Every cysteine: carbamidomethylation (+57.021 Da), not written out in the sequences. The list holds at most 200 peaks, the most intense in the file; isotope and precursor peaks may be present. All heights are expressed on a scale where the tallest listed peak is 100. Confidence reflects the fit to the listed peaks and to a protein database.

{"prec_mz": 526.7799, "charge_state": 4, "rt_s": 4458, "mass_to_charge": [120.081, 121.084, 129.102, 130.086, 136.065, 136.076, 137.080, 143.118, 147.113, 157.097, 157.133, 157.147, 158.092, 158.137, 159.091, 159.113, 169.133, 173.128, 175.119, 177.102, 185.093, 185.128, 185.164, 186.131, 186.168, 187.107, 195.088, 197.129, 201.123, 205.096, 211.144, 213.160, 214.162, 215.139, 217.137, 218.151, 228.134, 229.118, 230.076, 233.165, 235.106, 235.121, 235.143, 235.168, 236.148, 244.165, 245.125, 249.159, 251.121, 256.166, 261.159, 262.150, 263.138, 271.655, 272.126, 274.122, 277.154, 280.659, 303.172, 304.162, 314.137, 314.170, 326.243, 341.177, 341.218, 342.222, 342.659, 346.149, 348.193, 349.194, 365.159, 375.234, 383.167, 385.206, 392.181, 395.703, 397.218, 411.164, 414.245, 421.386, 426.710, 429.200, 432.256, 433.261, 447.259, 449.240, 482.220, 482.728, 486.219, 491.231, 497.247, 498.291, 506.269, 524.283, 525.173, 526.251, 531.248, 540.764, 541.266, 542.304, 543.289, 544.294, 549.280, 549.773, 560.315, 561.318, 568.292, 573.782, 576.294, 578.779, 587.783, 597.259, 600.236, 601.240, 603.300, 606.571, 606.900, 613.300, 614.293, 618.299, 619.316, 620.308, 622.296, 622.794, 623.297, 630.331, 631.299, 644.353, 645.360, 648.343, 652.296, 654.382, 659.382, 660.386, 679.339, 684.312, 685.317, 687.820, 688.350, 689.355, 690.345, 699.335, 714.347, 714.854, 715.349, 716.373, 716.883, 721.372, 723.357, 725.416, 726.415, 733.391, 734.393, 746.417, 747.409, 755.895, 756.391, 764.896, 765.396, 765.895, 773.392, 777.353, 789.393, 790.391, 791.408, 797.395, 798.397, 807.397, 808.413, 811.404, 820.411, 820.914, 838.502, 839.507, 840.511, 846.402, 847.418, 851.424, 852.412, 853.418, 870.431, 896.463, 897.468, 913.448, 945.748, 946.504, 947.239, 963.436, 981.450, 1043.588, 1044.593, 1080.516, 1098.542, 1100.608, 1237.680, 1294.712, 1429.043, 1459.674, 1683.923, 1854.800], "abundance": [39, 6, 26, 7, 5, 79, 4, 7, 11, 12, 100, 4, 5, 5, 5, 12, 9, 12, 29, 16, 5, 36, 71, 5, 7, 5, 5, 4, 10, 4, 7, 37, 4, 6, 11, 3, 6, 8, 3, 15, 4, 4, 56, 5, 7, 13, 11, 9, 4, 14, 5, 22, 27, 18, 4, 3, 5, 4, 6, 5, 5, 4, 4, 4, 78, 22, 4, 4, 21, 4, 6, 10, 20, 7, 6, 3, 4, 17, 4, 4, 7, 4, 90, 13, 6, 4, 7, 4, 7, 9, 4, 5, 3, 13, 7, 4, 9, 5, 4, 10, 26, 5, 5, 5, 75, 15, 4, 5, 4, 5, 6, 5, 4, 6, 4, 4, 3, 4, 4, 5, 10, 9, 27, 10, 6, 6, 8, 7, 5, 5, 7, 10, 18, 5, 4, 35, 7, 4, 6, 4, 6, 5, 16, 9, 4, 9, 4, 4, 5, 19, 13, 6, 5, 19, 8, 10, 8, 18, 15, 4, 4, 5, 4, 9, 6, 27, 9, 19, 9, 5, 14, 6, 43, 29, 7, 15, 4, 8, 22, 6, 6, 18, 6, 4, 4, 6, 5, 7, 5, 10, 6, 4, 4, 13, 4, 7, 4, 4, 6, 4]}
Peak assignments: 157.13 a2+ | 432.26 y4+ | 136.08 imm(Y) | 560.32 y5+ | 185.13 b2+ | 175.12 y1+ | 543.29 y5-NH3+ | 262.15 y2+ | 348.19 b3+ | 746.42 y7+ | 271.66 y5-H2O++ | 659.38 y6+ | 764.90 y15++ | 714.35 b14-H2O++ | 561.32 y5+ isotope | 765.40 y15++ isotope | 820.41 y16-H2O++ | 1100.61 y11+ | 433.26 y4+ isotope | 245.13 y2-NH3+ | 375.23 y3+ | 1043.59 y10+ | 542.30 y5-H2O+ | 755.90 y15-H2O++ | 714.85 b14-H2O++ isotope | 716.37 y14++ | 756.39 y15-H2O++ isotope | 385.21 int. PSLS | 486.22 int. PHGHG | 392.18 int. YVE | 820.91 y16-H2O++ isotope | 870.43 y17-NH3++ | 1044.59 y10+ isotope | 447.26 b4+ | 544.29 y5-NH3+ isotope | 158.14 a2+ isotope | 186.13 b2+ isotope | 660.39 y6+ isotope | 158.09 y1-NH3+ | 723.36 b14++ | 765.90 y15++ 2nd isotope | 280.66 y5++ | 576.29 b5+ | 429.20 int. PHGH | 137.08 imm(Y) isotope | 614.29 b12-H2O++ | 349.19 b3+ isotope | 414.25 y4-H2O+ | 913.45 b18-NH3++ | 1237.68 y12+
Match: ALYVEPHGHGPSLSVQGLSR
Confidence: firm, 99%
Elemental formula: C93H146N28O28
Monoisotopic mass: 2103.0861 Da
Species: Homo sapiens
Termini: one end was not made by the enzyme

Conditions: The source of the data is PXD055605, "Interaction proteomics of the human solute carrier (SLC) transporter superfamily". The sample was sourced from Homo sapiens. The sample: strain: HEK 293 Jump In T-REx; material: cells; genotype: overexpression of strep-HA-tagged SLC15A3; treatment: doxycycline induction; dose: 1 µg/mL doxycycline; time: 24 h induction; medium: high-glucose DMEM with 10% FBS; extract: StrepTactin affinity purification. The peptides result from digestion with trypsin. Note that the data were acquired on Q Exactive with HCD fragmentation.